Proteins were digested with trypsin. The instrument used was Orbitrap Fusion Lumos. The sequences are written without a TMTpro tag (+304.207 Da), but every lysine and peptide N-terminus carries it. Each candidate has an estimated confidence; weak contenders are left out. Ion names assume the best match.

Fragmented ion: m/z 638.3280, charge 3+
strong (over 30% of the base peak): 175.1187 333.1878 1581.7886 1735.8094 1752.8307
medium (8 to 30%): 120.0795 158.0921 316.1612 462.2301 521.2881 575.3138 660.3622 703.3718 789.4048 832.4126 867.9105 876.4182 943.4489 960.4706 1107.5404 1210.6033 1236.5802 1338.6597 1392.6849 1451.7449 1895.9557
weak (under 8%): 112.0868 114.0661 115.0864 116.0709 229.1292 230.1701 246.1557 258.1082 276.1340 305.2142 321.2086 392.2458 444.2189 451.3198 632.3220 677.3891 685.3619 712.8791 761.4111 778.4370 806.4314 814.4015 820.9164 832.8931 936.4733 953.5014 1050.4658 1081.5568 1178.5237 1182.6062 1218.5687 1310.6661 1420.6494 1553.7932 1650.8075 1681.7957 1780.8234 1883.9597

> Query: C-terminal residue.
Residue: arginine (R).

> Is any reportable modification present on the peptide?
No.

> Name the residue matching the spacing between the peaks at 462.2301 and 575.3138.
Here the gap is 113.0837, a match for leucine or isoleucine (L/I) with its residue mass of 113.0841.

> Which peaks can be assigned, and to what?
imm R-NH3 at 112.09, imm F at 120.08, y1-NH3 at 158.09, y1 at 175.12, y2-NH3 at 229.13, y2 at 246.16, int. QE at 258.11, int. FQ at 276.13, whole tag at 305.21, y3-NH3 at 316.16, y3 at 333.19, b1 at 392.25, y4-H2O at 444.22, y4 at 462.23, b2 at 521.29, y5 at 575.31, precursor-H2O+++ at 632.32, b3-NH3 at 660.36, b3 at 677.39, y6-H2O at 685.36, y6 at 703.37, a4 at 778.44, b4-NH3 at 789.40, b4 at 806.43, y7-H2O at 814.40, y7 at 832.41, b5-NH3 at 936.47, y8-NH3 at 943.45, b5 at 953.50, y8 at 960.47, b6 at 1081.56, y9 at 1107.54, a7 at 1182.61, b7 at 1210.60, y10-H2O at 1218.57, y10 at 1236.58, a8 at 1310.67, b8 at 1338.66, y11 at 1392.68, b9 at 1451.74

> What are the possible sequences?
SEREFQEQLESAR
Estimated probability: 99%
Runners-up: nothing close

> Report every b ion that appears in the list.
b1, b2, b3, b4, b5, b6, b7, b8 and b9.

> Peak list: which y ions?
y1, y2, y3, y4, y5, y6, y7, y8, y9, y10 and y11.

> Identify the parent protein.
Methylcrotonoyl-CoA carboxylase subunit alpha, mitochondrial (Mccc1, Q99MR8), residues 216 to 228.

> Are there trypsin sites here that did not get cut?
Cleavage did not occur after R3; the total is 1.